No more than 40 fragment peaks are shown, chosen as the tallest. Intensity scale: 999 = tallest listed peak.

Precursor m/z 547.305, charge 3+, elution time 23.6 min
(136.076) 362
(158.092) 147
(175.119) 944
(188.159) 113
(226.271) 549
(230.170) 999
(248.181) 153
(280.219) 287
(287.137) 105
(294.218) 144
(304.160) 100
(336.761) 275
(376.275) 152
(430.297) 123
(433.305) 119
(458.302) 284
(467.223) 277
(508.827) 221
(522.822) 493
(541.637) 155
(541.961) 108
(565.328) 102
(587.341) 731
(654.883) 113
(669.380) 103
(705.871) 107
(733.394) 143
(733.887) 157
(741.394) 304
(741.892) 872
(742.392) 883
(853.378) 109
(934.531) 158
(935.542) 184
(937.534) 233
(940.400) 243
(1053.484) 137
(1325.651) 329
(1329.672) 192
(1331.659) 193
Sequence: (+229.16)-K(+229.16)LSQEEYER
Match confidence: confident, 99%
Theoretical neutral mass: 1638.8983 Da; Share of listed intensity explained: 47%; Protein match: Transport and Golgi organization protein 1 homolog (MIA3, Q5JRA6); Residues: 1537-1545; Precursor neutral mass: 1638.893 Da; Residues the ladder does not order: none
Peak identities:
- y1, 175.119
- y2, 304.160
- y3, 467.223
- y6, 853.378
- y7, 940.400
- y8, 1053.484
- b1²⁺, 294.218
- b4²⁺, 458.302
- b5²⁺, 522.822
- b6²⁺, 587.341
- b8²⁺, 733.394
- y1-NH3, 158.092
- y2-NH3, 287.137
- prec-NH3³⁺, 541.637
- immonium Y, 136.076
- tag ion, 230.170

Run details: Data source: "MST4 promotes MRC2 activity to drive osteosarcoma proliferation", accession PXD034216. Species: Homo sapiens. Recorded for this sample: strain: SaOS-2; material: osteosarcoma cells; tmt mix: MST4 overexpression and empty vector control, three replicates each. The enzyme used for digestion was trypsin. The measurements used Orbitrap Fusion as the mass spectrometer and HCD for fragmentation.